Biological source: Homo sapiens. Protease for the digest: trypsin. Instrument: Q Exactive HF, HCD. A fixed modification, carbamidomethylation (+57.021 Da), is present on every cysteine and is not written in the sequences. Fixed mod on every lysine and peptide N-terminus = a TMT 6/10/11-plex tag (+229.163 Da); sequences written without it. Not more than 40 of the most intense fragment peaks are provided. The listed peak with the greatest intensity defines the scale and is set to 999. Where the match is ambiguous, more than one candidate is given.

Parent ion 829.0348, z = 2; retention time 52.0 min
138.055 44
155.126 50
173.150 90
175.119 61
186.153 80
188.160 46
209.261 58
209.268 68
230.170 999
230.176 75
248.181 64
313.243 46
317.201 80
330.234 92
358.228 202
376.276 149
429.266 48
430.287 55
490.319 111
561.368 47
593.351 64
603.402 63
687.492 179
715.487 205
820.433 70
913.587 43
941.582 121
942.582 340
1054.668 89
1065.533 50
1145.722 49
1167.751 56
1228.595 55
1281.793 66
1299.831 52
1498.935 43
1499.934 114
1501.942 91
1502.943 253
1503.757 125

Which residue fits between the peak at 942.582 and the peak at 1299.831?
Observed difference: 357.249. Matching residue: lysine (K) with a TMT 6/10/11-plex tag. Residue mass: 357.258.

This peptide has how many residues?
The peptide is 8 residues long.

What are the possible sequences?
QKPELLNK
Posterior probability: 0.99
Lower-ranked matches: none

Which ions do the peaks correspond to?
230.170 = tag ion | 330.234 = a1 | 358.228 = b1 | 376.276 = y1 | 490.319 = y2 | 603.402 = y3 | 687.492 = a2 | 715.487 = b2 | 913.587 = a4 | 941.582 = b4 | 942.582 = y6 | 1054.668 = b5 | 1167.751 = b6 | 1281.793 = b7 | 1299.831 = y7